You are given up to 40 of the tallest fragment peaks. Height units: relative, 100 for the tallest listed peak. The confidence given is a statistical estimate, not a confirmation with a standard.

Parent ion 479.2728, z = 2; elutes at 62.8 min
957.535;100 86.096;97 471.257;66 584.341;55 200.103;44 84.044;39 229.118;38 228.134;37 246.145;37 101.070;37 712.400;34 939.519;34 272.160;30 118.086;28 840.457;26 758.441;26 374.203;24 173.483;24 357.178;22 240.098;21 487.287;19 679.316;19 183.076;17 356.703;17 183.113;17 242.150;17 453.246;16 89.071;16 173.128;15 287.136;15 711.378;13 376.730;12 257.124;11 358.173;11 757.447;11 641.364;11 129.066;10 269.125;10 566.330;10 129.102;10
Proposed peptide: AQSALLQQV, 99%
Formula: C41H72N12O14 | Calculated monoisotopic mass: 956.5291 Da | Bond coverage: 7 of 8 | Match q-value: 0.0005 | Source protein: Proline and serine-rich protein 1 (PROSER1, Q86XN7) | Position in protein: 897-905 | Species: Homo sapiens | Residues the ladder does not order: A1-Q2
Matched peaks:
imm. Q-NH3 84.044
imm. L/I 86.096
imm. Q 101.070
y1 118.086
b2-NH3 183.076
b2 200.103
y2-H2O 228.134
y2-NH3 229.118
internal LQ 242.150
y2 246.145
internal QQ 257.124
b3-H2O 269.125
internal SAL 272.160
b3 287.136
y3-NH3 357.178
b4 358.173
y3 374.203
b5-H2O 453.246
b5 471.257
y4 487.287
b6-H2O 566.330
b6 584.341
b7 712.400
y7 758.441
b8 840.457
prec 957.535

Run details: This sample is of Homo sapiens origin. Conditions of this sample: run type: fraction series; strain: SK-N-MC expressing HLA-A*02:01; material: cells; health: Ewing sarcoma; treatment: untreated; extract: HLA class I peptides (bb7.2 immunoprecipitation); fraction: 8. The analysis was done without digesting the sample with a protease. Data were collected on Orbitrap Fusion.